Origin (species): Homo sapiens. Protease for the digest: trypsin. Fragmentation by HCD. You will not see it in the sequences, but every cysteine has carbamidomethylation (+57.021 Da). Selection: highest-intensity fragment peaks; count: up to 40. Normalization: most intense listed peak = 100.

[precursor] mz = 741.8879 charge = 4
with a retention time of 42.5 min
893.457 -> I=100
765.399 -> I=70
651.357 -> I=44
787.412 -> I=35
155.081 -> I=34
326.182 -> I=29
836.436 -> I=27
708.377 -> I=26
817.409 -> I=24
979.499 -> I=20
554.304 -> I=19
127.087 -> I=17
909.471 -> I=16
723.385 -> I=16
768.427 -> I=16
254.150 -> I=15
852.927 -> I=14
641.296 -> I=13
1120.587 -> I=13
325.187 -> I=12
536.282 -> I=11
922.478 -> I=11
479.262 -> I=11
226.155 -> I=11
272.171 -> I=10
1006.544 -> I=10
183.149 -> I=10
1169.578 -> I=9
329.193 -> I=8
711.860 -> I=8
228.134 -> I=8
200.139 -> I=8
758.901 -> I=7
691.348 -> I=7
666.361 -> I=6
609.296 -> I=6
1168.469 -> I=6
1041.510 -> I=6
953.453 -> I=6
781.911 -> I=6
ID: GPVPSSRGPMTGGIQGPGPINIGAGGPPQGPR via the M+1 peak
Est. probability: 0.90
Could also be: n/a
PTMs: none | Calculated monoisotopic mass: 2962.5196 Da | Explained intensity: 75% | Protein: Cleavage stimulation factor subunit 2 tau variant (CSTF2T, Q9H0L4) | Species: Homo sapiens | Measured neutral mass: 2963.522 Da (M+1 peak) | Order not fixed by the main ion series: G1-P2, P4-Q15, G16-G18, P19-I20, P28-Q29, P31-R32
Identified fragments:
ion	m/z
y2	272.171
y3	329.193
y5	554.304
y6	651.357
y6 2+	326.182
y7	708.377
y8	765.399
y9	836.436
y10	893.457
y11	1006.544
y12	1120.587
b2	155.081
b3	254.150
b15 2+	711.860
b18 2+	817.409
b20 2+	922.478
b21 2+	979.499
y7-NH3	691.348
a2	127.087
a3	226.155
int IN-CO	200.139
int IN	228.134
int PIN	325.187
int PGPIN	479.262